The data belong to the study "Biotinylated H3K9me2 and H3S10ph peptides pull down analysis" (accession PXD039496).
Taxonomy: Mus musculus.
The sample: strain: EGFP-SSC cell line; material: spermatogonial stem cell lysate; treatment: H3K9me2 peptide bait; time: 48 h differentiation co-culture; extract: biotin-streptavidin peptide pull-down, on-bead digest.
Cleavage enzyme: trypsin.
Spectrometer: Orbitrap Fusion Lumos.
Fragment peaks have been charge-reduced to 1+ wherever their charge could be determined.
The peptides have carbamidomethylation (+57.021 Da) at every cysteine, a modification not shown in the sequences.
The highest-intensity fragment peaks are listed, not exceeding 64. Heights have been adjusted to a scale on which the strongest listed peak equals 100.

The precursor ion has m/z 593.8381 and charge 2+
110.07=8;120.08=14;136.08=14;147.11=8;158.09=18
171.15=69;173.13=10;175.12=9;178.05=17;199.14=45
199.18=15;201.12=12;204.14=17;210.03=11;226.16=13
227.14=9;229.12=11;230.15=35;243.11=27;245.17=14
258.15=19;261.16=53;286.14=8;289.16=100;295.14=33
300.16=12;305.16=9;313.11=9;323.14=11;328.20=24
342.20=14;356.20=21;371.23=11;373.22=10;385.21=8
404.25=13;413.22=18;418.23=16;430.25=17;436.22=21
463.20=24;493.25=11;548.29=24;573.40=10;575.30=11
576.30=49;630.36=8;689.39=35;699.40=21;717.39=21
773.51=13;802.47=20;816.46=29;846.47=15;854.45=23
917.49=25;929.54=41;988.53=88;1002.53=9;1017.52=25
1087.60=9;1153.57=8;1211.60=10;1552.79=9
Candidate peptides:
1. VVADLLGDSAVK - 0.99
Mods: none | Share of listed intensity explained: 31% | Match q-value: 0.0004 | Organism: Mus musculus | Neutral mass: 1185.662 Da
Labelled peaks: 147.11 is y1; 171.15 is a2; 199.14 is b2; 258.15 is int(SAV); 286.14 is int(VAD); 300.16 is int(ADL); 342.20 is int(DLL); 385.21 is b4; 404.25 is y4; 576.30 is y6; 689.39 is y7; 802.47 is y8; 917.49 is y9; 988.53 is y10; 1087.60 is y11